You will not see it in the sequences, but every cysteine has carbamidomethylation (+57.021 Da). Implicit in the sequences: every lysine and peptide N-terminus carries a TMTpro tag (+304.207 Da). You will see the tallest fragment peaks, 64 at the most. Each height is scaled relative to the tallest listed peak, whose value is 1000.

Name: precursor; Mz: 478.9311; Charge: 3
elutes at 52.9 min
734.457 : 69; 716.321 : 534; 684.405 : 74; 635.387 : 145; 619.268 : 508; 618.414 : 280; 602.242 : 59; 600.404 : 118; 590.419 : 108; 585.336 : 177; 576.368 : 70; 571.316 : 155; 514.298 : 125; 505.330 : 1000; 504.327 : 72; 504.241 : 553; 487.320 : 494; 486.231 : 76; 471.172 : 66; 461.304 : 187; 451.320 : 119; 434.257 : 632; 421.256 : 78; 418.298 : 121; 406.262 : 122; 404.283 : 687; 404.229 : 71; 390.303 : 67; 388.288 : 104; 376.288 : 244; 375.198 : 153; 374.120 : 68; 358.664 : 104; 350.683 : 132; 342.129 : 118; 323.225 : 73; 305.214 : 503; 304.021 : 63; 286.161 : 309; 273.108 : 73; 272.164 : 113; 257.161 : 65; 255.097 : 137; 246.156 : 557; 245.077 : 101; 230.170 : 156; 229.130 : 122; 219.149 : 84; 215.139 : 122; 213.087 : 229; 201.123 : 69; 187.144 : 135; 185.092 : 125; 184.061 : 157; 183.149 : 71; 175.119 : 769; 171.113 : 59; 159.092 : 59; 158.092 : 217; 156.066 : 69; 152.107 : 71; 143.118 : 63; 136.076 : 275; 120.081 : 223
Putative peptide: VTLTPDEEAR 99%
Modifications: only the fixed ones
Formula: C55[13C]7H104N14[15N]2O22
Calculated monoisotopic mass: 1433.7687 Da
Backbone bonds with an ion: 9 of 9
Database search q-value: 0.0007
Measured neutral mass: 1433.771 Da
Order not shown by the fragments: none
Fragment ions:
175.119 y1
246.156 y2
375.198 y3
504.241 y4
619.268 y5
716.321 y6
358.664 y6²⁺
404.283 b1
505.330 b2
618.414 b3
158.092 y1-NH3
229.130 y2-NH3
486.231 y4-H2O
602.242 y5-NH3
487.320 b2-H2O
600.404 b3-H2O
376.288 a1
590.419 a3
185.092 internal PD-CO
187.144 internal TL-CO
213.087 internal PD
215.139 internal TL
245.077 internal DE
342.129 internal PDE
374.120 internal DEE
471.172 internal PDEE
305.214 intact tag

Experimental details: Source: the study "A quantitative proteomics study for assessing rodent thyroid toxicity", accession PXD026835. Organism: Rattus norvegicus. The sample: strain: Wistar (RjHan:WI), male; material: liver; fraction: 2. Protease used: trypsin. Note that the data were acquired on Q Exactive HF with HCD fragmentation.